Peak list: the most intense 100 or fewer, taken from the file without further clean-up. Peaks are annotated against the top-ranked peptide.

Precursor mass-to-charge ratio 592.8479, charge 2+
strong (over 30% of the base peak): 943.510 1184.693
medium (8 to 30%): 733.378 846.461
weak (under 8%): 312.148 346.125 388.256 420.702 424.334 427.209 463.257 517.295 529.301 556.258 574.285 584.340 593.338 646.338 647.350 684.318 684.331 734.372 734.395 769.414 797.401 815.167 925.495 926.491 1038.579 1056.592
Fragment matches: y3 +QLK at 388.256 | y4 +E at 517.295 | y5 +E at 646.338 | y6 +S at 733.378 | y7 +L at 846.461 | y8 +P at 943.510 | y9 +L at 1056.592 | b8 at 925.495 | b8++ at 463.257 | b9 +L at 1038.579 | y8-NH3 at 926.491 | precursor-NH3++ at 584.340 | precursor at 1184.693 | int SEE at 346.125 | int PLSEE at 556.258 | int PLSEEQ at 684.318
Interpretation: KLPLSEEQLK
How sure: 0.99
Mods: none | Molecular formula: C53H93N13O17 | Calculated mass: 1183.6812 Da | Error: +0.0 ppm | Matched intensity: 87% | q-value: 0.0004 | Observed mass: 1183.681 Da

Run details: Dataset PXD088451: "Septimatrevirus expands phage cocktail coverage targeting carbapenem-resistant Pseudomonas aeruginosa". Enzyme used for proteolysis: trypsin. The peptides were measured on timsTOF HT.